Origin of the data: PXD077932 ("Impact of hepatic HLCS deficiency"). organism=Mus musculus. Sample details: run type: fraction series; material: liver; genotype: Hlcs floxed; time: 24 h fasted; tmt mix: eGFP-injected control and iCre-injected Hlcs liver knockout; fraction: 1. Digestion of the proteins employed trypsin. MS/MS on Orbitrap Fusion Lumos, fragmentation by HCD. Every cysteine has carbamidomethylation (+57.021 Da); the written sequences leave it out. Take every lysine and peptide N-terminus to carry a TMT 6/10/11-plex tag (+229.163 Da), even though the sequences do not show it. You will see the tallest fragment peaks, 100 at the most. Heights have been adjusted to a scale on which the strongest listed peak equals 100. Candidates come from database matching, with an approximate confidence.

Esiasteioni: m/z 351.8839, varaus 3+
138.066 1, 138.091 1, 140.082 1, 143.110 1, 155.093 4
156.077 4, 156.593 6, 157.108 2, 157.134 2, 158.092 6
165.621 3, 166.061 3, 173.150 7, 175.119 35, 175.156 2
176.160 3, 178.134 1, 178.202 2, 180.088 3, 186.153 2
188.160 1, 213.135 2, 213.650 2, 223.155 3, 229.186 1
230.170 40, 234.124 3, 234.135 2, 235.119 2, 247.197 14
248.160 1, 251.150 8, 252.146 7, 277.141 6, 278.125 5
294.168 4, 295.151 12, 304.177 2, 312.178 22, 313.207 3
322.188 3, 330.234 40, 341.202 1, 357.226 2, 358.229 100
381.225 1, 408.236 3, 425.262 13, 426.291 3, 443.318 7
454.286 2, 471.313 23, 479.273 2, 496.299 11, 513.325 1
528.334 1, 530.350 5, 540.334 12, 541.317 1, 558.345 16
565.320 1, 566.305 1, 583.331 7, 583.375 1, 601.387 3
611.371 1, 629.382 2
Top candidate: QLSALHR - 0.99
Modifications: only the fixed ones; Chemical formula: C43[13C]4H81N14[15N]O12; Calculated monoisotopic mass: 1052.6294 Da; Error: +0.5 ppm; Share of listed intensity explained: 80%; Bonds covered: 6 of 6; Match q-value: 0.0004; Protein's organism: Mus musculus
Ions assigned: [(156.593, "y2++"), (157.108, "y1-H2O"), (158.092, "y1-NH3"), (175.119, "y1"), (213.135, "y3++"), (223.155, "int(LH-CO)"), (230.170, "intact tag"), (251.150, "int(LH)"), (294.168, "y2-H2O"), (295.151, "y2-NH3"), (312.178, "y2"), (322.188, "int(ALH)"), (330.234, "a1"), (358.229, "b1"), (408.236, "y3-NH3"), (425.262, "y3"), (443.318, "a2"), (454.286, "b2-NH3"), (471.313, "b2"), (479.273, "y4-NH3"), (496.299, "y4"), (530.350, "a3"), (540.334, "b3-H2O"), (541.317, "b3-NH3"), (558.345, "b3"), (565.320, "y5-H2O"), (566.305, "y5-NH3"), (583.331, "y5"), (601.387, "a4"), (611.371, "b4-H2O"), (629.382, "b4")]